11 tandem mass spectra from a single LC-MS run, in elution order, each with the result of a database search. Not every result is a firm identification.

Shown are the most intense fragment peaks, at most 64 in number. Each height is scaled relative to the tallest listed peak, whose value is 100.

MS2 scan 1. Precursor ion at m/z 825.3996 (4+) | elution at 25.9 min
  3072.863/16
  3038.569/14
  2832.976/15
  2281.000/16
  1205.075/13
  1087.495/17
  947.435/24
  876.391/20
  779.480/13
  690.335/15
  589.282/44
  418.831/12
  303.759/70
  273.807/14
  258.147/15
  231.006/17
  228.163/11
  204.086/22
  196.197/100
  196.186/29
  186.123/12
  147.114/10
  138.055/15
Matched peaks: y1 (147.114), b2 (258.147), y5 (589.282), y6 (690.335), y8 (876.391), y9 (947.435), b11 (1087.495)
Likeliest peptide: KEGEGPSTTEAAPATGPKPEETGKAGETPSEEK at M+1
Confidence: weak, 60%

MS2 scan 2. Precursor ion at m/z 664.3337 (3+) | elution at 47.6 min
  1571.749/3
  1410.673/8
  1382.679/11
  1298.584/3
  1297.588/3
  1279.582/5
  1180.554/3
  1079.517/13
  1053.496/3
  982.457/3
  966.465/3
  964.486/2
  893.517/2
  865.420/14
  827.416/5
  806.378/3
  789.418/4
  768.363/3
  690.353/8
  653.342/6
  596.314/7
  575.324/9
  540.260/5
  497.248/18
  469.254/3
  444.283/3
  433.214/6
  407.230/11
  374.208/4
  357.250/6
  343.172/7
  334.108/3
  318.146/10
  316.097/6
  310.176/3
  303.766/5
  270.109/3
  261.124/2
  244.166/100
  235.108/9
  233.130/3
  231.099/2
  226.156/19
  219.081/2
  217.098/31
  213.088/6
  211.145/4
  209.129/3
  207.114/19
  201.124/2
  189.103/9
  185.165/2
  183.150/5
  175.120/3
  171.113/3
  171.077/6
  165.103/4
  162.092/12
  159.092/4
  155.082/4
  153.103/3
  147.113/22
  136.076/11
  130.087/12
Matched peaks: y1-NH3 (130.087), y1 (147.113), int. PG (155.082), int. LP-CO (183.150), int. SL (201.124), a2 (207.114), int. LP (211.145), int. PD (213.088), b2-H2O (217.098), int. MS (219.081), y2-H2O (226.156), b2 (235.108), y2 (244.166), int. GPD (270.109), int. DMS-H2O (316.097), b3-H2O (318.146), int. DMS (334.108), int. RGE (343.172), y3 (357.250), b4 (433.214), y4 (444.283), y5 (575.324), int. PGVRGE (596.314), y6 (690.353), y7 (789.418), y16^2+ (827.416), y13-H2O (1382.679)
Likeliest peptide: FSTPGVRGEGPDVDMSLPK at M+2
Confidence: very strong, 99%

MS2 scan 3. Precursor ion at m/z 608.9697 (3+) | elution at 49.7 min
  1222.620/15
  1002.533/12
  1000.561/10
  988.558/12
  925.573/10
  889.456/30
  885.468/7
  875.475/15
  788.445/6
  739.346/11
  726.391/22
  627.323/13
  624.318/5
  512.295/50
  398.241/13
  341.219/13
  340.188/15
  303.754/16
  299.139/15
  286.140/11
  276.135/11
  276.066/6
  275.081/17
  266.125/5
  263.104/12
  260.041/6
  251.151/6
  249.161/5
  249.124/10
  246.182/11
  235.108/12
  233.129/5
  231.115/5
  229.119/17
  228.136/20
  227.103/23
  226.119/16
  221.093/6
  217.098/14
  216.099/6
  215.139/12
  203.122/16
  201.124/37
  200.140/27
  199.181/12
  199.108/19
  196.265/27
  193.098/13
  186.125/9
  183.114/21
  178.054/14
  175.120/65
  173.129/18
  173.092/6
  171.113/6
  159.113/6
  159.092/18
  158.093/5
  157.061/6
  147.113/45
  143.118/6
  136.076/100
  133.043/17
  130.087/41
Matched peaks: immonium C(cam) (133.043), immonium Y (136.076), y1-NH3 (158.093), y1 (175.120), a2 (201.124), b2 (229.119), y4 (512.295), y5 (627.323), y6 (726.391), y7 (889.456), y8 (1002.533), y10 (1222.620)
Likeliest peptide: LDC(cam)NVGYIYVDHLSR at M+1
Confidence: very strong, 98%

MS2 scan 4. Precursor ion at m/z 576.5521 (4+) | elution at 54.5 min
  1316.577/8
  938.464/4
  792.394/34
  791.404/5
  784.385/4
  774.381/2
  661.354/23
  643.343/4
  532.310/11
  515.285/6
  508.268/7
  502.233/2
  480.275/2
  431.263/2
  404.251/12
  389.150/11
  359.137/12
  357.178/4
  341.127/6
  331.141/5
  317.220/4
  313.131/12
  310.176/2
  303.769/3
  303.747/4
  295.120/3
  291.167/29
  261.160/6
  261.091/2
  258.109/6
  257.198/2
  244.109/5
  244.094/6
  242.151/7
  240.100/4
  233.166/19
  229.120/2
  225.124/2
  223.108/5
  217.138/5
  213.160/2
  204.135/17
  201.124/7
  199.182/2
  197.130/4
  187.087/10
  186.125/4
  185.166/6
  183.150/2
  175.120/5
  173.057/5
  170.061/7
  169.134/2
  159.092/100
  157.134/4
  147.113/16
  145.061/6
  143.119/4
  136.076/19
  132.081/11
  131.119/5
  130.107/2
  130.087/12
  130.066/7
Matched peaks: y1-NH3 (130.087), y1 (147.113), immonium W (159.092), a2 (233.166), b2 (261.160), y3 (317.220), int. LQD (357.178), y4 (431.263), y11 (1316.577)
Likeliest peptide: IFLQDIKKPDQDDWENGLK at M+1
Confidence: moderate, 80%

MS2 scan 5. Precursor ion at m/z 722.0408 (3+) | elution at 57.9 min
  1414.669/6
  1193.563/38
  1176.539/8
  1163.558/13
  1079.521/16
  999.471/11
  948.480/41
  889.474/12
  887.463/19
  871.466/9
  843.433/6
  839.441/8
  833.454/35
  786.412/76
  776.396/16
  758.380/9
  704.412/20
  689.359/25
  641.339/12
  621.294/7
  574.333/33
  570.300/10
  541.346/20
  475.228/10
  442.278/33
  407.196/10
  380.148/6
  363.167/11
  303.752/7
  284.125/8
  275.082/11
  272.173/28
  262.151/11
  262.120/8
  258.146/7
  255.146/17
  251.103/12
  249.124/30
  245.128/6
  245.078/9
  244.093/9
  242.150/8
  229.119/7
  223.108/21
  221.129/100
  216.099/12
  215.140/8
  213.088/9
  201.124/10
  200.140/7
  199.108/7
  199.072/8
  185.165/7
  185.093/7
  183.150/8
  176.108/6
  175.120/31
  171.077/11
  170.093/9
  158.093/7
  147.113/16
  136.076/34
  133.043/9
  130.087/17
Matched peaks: immonium C(cam) (133.043), y1-NH3 (158.093), y1 (175.120), y2-NH3 (245.128), a2 (249.124), y2 (262.151), int. PDA (284.125), y5 (574.333), y6 (689.359), b6-H2O (758.380), b6 (776.396), y7 (786.412), b7-H2O (871.466), y8 (887.463), b7 (889.474), b9 (1163.558)
Likeliest peptide: EFTRLEIC(cam)NLTPDALQSR at M+1
Confidence: very strong, 99%

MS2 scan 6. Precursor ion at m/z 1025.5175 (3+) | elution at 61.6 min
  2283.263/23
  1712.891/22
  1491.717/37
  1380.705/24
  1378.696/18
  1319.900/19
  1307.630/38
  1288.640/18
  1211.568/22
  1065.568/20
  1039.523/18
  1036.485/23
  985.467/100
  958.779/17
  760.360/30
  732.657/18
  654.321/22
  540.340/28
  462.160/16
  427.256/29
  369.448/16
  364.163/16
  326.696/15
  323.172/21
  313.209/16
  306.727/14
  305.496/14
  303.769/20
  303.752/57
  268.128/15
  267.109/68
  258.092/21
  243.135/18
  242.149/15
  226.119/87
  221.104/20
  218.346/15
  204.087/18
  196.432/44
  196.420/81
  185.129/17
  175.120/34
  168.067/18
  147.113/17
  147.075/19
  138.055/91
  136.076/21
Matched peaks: y1 (175.120), b2 (185.129), int. PGA (226.119), int. PQP (323.172), b4 (427.256), b5 (540.340), y14^2+ (654.321), y8 (760.360), y10 (985.467), y14 (1307.630), y16 (1491.717)
Likeliest peptide: ALELLLATSSPQPC(cam)TPSPPGAPQGPTEGSGR at M+1
Confidence: strong, 90%

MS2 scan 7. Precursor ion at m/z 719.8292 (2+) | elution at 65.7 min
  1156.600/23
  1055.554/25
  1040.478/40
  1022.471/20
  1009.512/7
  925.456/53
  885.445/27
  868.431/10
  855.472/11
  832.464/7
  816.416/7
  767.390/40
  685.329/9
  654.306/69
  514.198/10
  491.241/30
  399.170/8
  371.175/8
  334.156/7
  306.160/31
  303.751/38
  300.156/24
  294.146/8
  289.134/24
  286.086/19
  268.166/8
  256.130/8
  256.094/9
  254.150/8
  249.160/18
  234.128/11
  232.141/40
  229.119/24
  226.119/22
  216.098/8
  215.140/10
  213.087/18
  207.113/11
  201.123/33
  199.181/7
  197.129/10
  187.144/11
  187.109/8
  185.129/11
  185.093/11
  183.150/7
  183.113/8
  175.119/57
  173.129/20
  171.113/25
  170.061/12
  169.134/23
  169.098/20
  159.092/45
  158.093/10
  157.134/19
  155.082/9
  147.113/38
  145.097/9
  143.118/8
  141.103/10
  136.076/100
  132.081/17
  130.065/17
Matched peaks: immonium Y (136.076), y1-NH3 (158.093), y1 (175.119), y2 (232.141), b3 (286.086), int. ALD (300.156), a4 (371.175), b4 (399.170), y4 (491.241), b5 (514.198), y5 (654.306), y6 (767.390), y7 (868.431), y8 (925.456), y9-H2O (1022.471), y9 (1040.478)
Likeliest peptide: C(pyrocam)AALDGTIYC(cam)VGR
Confidence: moderate, 70%

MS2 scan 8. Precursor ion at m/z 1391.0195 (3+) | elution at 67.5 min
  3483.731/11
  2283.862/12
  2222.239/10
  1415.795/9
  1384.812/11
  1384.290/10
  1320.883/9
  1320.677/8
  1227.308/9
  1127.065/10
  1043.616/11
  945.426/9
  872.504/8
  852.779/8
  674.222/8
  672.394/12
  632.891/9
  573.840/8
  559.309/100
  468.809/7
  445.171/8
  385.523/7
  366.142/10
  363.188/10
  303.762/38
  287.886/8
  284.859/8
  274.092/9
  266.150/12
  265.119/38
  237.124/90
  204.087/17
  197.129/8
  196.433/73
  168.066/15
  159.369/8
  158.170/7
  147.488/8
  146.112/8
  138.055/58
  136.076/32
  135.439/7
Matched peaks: immonium Y (136.076), a2 (237.124), b2 (265.119), y3 (363.188), y5 (559.309), y6 (672.394), y8 (872.504), y13 (1384.812)
Likeliest peptide: TYYDPSVC(cam)EPVTYGQLQQQC(cam)RPDQLTGLSLLPVSEK at M+1
Confidence: weak, 55%

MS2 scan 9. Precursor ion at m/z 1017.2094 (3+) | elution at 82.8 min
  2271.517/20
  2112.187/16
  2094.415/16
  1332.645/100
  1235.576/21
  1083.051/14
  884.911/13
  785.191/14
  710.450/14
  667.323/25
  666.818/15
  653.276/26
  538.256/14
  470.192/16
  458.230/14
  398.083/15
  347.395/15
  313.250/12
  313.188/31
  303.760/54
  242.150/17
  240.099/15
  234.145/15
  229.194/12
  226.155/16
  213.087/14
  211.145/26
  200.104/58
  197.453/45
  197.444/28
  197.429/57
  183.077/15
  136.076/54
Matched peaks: immonium Y (136.076), b2-NH3 (183.077), b2 (200.104), y2 (234.145), b3 (313.188), int. PPDEVD (653.276), y12^2+ (666.818), y12^2+ 13C (667.323), y11 (1235.576), y12 (1332.645)
Likeliest peptide: AQILVLTYPLVGNYGIPPDEVDEFGLSK at M+2
Confidence: weak, 55%

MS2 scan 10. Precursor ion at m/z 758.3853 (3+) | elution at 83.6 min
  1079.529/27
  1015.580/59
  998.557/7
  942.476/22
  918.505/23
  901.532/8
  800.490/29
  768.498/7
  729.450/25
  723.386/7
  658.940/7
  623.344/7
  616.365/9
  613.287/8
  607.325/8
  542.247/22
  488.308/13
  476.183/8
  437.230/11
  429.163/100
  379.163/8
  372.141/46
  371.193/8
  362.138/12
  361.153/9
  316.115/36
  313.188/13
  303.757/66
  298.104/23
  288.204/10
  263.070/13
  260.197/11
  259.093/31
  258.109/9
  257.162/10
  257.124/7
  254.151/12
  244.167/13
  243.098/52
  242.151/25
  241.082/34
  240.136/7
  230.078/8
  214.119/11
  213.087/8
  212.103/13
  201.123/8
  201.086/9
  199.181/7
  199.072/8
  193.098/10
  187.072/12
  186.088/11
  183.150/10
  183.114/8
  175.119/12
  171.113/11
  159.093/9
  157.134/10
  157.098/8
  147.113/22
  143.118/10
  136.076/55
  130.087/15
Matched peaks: no assignments
Likeliest peptide: no peptide assigned

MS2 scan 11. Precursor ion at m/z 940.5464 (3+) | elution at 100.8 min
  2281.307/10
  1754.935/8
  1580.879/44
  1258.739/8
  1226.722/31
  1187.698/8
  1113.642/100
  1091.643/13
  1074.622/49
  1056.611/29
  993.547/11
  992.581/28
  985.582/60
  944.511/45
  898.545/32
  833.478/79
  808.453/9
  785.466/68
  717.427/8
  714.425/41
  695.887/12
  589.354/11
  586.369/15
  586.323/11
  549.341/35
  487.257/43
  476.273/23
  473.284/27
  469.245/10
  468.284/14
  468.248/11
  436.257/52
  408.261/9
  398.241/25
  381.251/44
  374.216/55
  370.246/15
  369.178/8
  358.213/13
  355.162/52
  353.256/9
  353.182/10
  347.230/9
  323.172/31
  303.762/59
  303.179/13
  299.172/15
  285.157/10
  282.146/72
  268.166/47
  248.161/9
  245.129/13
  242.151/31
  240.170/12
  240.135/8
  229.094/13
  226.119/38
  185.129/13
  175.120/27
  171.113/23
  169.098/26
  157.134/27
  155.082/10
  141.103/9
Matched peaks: a2 (157.134), b2 (185.129), b3 (242.151), y2 (248.161), b4 (299.172), y3 (347.230), int. PFL (358.213), int. GPVD (369.178), a5 (370.246), b5 (398.241), y4 (476.273), int. PFLE (487.257), int. PFLEV (586.323), y5 (589.354), y7 (833.478), y8-NH3 (944.511), b11 (992.581), y9-H2O (1056.611), y9 (1074.622), b12 (1091.643), y10 (1187.698), y11 (1258.739)
Likeliest peptide: ALGGVGPVDLLVNNAAVALLQPFLEVTK at M+1
Confidence: very strong, 98%

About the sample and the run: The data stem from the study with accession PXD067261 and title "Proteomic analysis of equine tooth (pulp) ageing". This sample is of Equus caballus origin. Experimental condition: material: dental pulp of cheek tooth; extract: guanidine hydrochloride extract. Protease for the digest: trypsin. Note that the instrument was Q Exactive HF.